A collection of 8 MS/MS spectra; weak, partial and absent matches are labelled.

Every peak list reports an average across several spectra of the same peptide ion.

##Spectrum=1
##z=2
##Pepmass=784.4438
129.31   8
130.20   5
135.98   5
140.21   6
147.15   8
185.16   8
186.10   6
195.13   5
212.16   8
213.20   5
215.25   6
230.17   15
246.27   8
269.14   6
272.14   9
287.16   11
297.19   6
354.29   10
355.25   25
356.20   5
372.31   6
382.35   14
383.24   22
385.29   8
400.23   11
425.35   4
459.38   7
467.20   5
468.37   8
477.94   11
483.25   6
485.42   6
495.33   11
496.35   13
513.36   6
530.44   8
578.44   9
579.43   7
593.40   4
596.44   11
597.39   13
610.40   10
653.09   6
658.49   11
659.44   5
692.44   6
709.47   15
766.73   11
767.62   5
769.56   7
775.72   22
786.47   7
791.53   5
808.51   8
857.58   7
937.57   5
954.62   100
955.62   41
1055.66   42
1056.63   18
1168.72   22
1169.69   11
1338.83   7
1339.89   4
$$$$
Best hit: QTGLLTPAQGAANVVK (0.99)
Mods: none | Bonds covered: 12 of 15
Assignments:
| m/z | ion |
|---|---|
| 954.62 | y10 |
| 1055.66 | y11 |
| 955.62 | y10 M+1 |
| 383.24 | b4-17 |
| 1168.72 | y12 |
| 775.72 | prec-18^2+ |
| 1056.63 | y11 M+1 |
| 230.17 | b2 |
| 382.35 | b4-18 |
| 496.35 | b5-17 |
| 597.39 | b6-17 |
| 287.16 | b3 |
| 596.44 | b6-18 |
| 495.33 | b5-18 |
| 400.23 | b4 |
| 658.49 | y7 |
| 477.94 | y10^2+ |
| 1169.69 | y12 M+1 |
| 212.16 | b2-18 |
| 246.27 | y2 |
| 147.15 | y1 |
| 530.44 | y5 |
| 1338.83 | y14 |
| 459.38 | y4 |
| 786.47 | y8 |
| 857.58 | y9 |
| 769.56 | y8-17 |
| 372.31 | a4 |
| 269.14 | b3-18 |
| 485.42 | a5 |
| 659.44 | y7 M+1 |
| 937.57 | y10-17 |
| 1339.89 | y14 M+1 |

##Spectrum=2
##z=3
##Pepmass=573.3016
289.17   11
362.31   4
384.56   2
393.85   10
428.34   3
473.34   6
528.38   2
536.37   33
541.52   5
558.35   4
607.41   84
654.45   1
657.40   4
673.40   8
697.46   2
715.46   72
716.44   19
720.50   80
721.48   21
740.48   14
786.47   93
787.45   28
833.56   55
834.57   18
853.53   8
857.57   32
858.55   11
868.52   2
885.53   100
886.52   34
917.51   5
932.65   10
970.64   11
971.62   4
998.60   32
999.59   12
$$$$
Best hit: LRSENDAVILAC[Carbamidomethyl]GATK (0.90)
Mods: carbamidomethylation on C12 | Bonds covered: 6 of 15
Assignments:
| m/z | ion |
|---|---|
| 885.53 | b8 |
| 786.47 | b7 or b15^2+ |
| 607.41 | y6 |
| 720.50 | y7 |
| 715.46 | b6 |
| 833.56 | y8 |
| 886.52 | b8 M+1 |
| 536.37 | y5 |
| 998.60 | b9 |
| 721.48 | y7 M+1 |
| 716.44 | b6 M+1 |
| 834.57 | y8 M+1 |
| 999.59 | b9 M+1 |
| 970.64 | a9 |
| 393.85 | b7^2+ |
| 932.65 | y9 |
| 868.52 | b8-17 |
| 697.46 | b6-18 |

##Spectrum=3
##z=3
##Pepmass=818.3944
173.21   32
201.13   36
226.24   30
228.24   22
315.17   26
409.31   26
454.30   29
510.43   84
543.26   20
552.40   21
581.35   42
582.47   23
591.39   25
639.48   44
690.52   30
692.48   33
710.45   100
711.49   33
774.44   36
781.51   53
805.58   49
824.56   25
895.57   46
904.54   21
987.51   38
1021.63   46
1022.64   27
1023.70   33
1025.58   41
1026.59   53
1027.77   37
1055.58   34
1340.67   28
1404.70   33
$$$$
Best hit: LLGDVSLHTISDM[Oxidation]C[Carbamidomethyl]NAAESIYK (0.90)
Mods: oxidation on M13 and carbamidomethylation on C14 | Bonds covered: 7 of 21
Assignments:
| m/z | ion |
|---|---|
| 710.45 | y6 |
| 510.43 | y4 |
| 781.51 | y7 |
| 895.57 | y8 |
| 639.48 | y5 |
| 1055.58 | y9 |
| 692.48 | y6-18 |
| 711.49 | y6 M+1 |
| 1404.70 | y12 |
| 409.31 | b8-18^2+ |

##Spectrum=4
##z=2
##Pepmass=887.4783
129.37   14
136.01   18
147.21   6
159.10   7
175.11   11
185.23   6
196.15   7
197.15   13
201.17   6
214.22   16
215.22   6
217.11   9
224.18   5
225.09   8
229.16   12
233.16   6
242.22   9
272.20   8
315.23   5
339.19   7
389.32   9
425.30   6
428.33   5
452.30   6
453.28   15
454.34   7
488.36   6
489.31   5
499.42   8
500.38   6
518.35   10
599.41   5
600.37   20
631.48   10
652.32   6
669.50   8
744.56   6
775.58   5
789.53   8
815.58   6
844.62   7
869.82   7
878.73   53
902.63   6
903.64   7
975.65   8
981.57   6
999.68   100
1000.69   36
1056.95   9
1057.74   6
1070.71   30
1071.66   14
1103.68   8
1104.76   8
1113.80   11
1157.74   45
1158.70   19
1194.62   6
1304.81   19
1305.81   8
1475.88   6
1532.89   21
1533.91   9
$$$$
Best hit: QLGGNFSAPSALIETLR (0.99)
Mods: none | Bonds covered: 13 of 16
Assignments:
| m/z | ion |
|---|---|
| 999.68 | y9 |
| 878.73 | prec-18^2+ |
| 1157.74 | y11 |
| 1000.69 | y9 M+1 |
| 1070.71 | y10 |
| 1532.89 | y15 |
| 600.37 | b6-17 |
| 1158.70 | y11 M+1 |
| 1304.81 | y12 |
| 214.22 | a2 |
| 453.28 | b5-17 |
| 1071.66 | y10 M+1 |
| 175.11 | y1 |
| 631.48 | y5 |
| 518.35 | y4 |
| 1533.91 | y15 M+1 |
| 242.22 | b2 |
| 389.32 | y3 |
| 1305.81 | y12 M+1 |
| 225.09 | b2-17 |
| 339.19 | b4-17 |
| 454.34 | b5-17 M+1 |
| 981.57 | y9-18 |
| 902.63 | y8 |
| 815.58 | y7 |
| 452.30 | b5-18 |
| 744.56 | y6 |
| 1475.88 | y14 |
| 224.18 | b2-18 |
| 775.58 | b8 |
| 599.41 | b6-18 |

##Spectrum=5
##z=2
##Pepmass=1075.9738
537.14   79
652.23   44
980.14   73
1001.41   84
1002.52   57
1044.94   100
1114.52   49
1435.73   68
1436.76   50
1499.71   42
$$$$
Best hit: M[Oxidation]M[Oxidation]LEDPSHLGM[Oxidation]ISLEEDR (0.60)
Assignments:
| m/z | ion |
|---|---|
| 537.14 | b4 |
| 652.23 | b5 |
| 1499.71 | y13 |

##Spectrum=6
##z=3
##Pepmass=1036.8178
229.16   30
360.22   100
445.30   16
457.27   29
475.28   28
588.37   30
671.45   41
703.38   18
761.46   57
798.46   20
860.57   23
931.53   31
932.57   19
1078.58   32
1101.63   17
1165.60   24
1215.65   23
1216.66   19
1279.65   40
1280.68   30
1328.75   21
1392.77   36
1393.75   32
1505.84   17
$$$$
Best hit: MDIIDLEDETIDAEILNSM[Oxidation]AVTNDHFK (0.90)
Mods: oxidation on M19 | Bonds covered: 10 of 26
Assignments:
| m/z | ion |
|---|---|
| 360.22 | b3 |
| 761.46 | y6 |
| 1279.65 | y11 |
| 1392.77 | y12 |
| 1393.75 | y12 M+1 |
| 1078.58 | y9 |
| 931.53 | y8 |
| 1280.68 | y11 M+1 |
| 588.37 | b5 |
| 229.16 | b2-18 |
| 1165.60 | y10 |
| 860.57 | y7 |
| 932.57 | y8 M+1 |
| 1505.84 | y13 |
| 445.30 | a4 |

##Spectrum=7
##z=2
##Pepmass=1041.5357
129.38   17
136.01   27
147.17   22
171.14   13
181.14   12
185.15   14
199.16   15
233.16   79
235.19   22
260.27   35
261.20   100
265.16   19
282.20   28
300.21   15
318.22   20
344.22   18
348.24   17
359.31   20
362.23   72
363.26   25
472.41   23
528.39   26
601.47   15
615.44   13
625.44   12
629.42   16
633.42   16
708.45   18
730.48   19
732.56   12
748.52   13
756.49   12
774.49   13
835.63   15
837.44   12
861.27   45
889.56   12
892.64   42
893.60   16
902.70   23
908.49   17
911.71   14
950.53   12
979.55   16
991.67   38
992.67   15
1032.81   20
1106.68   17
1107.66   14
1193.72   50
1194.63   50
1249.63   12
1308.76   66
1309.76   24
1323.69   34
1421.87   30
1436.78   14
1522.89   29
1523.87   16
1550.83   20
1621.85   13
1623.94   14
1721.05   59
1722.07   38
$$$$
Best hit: PYTPTTLDSDVGSFELVIK (0.99)
Mods: none | Bonds covered: 17 of 18
Assignments:
| m/z | ion |
|---|---|
| 261.20 | b2 |
| 233.16 | a2 |
| 362.23 | b3 |
| 1308.76 | y12 |
| 1721.05 | y16 |
| 1193.72 | y11 |
| 861.27 | y16^2+ |
| 892.64 | y8 |
| 991.67 | y9 |
| 1722.07 | y16 M+1 |
| 260.27 | y2 |
| 1421.87 | y13 |
| 1522.89 | y14 |
| 136.01 | Y immonium |
| 363.26 | b3 M+1 |
| 1309.76 | y12 M+1 |
| 902.70 | y17-18^2+ |
| 472.41 | y4 |
| 147.17 | y1 |
| 1032.81 | prec-18^2+ |
| 359.31 | y3 |
| 730.48 | y6-18 |
| 344.22 | b3-18 |
| 1106.68 | y10 |
| 893.60 | y8 M+1 |
| 1523.87 | y14 M+1 |
| 633.42 | a6 |
| 992.67 | y9 M+1 |
| 601.47 | y5 |
| 835.63 | y7 |
| 1623.94 | y15 |
| 1107.66 | y10 M+1 |
| 911.71 | y17^2+ |
| 748.52 | y6 |
| 774.49 | b7 |
| 756.49 | b7-18 |
| 889.56 | b8 |

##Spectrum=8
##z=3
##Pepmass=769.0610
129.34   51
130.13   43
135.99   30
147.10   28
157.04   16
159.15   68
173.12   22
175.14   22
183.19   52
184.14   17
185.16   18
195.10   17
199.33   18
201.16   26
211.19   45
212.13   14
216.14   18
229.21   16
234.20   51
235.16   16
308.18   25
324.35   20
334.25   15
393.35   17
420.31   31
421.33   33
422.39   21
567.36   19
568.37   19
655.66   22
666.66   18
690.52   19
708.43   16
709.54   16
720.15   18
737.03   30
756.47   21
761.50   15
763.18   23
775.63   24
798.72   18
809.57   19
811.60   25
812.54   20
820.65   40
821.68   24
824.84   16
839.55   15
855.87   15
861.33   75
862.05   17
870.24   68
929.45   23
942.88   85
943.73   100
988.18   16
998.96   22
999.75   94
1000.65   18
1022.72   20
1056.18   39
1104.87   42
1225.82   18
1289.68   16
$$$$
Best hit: PPIIYGDVSRPN[Deamidated]PMTVFWSK (0.99)
Mods: deamidation on N12 | Bonds covered: 11 of 19
Assignments:
| m/z | ion |
|---|---|
| 943.73 | b17^2+ |
| 999.75 | y17^2+ |
| 942.88 | y16^2+ |
| 861.33 | y15^2+ |
| 159.15 | W immonium |
| 870.24 | b16^2+ |
| 234.20 | y2 |
| 1104.87 | y19^2+ |
| 820.65 | b15^2+ |
| 1056.18 | y18^2+ |
| 421.33 | b4 |
| 420.31 | y3 |
| 135.99 | Y immonium |
| 737.03 | y19^3+ |
| 147.10 | y1 |
| 811.60 | b15-18^2+ |
| 308.18 | b3 |
| 775.63 | y13^2+ |
| 763.18 | prec-18^3+ |
| 756.47 | b7 |
| 567.36 | y4 |
| 216.14 | y2-18 |
| 195.10 | b2 |
| 393.35 | a4 |

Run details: Sample origin: Zea mays. The data were collected using HCD fragmentation. Fragments were measured at unit resolution, so match them within 0.5 m/z.